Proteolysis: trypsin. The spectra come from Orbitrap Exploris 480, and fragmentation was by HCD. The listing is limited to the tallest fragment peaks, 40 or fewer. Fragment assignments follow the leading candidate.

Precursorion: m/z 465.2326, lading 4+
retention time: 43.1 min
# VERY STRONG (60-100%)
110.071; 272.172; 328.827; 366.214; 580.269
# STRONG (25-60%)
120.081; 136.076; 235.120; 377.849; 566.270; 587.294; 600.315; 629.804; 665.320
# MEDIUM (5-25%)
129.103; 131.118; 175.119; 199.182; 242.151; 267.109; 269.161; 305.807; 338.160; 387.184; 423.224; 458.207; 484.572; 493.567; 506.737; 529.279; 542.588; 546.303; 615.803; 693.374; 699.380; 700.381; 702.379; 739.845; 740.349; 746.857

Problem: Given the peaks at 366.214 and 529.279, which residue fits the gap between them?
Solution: Spacing 163.065 -> tyrosine (Y), residue mass 163.063.

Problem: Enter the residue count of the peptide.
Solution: Residue count: 15.

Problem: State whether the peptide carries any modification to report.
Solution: Nope.

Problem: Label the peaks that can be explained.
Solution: 269.161 y2+, 366.214 y3+, 529.279 y4+, 600.315 y5+, 699.380 y6+, 267.109 b2+, 458.207 b7++, 305.807 b7+++, 506.737 b8++, 338.160 b8+++, 580.269 b9++, 387.184 b9+++, 629.804 b10++, 665.320 b11++, 746.857 b12++, 235.120 int. PH, 110.071 imm H, 120.081 imm F, 136.076 imm Y

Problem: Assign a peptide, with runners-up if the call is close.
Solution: HEEHERPPFVAYPHL (0.99)

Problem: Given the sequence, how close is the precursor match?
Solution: Error in ppm: +2.9 (calculated m/z 465.2312).

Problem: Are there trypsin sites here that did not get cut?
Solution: Zero missed sites.

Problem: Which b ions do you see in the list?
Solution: b2, b7, b8, b9, b10, b11 and b12.

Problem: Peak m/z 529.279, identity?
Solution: m/z: 529.279 | Ion: y4+ | Description: the last 4 residues (YPHL), charge 1+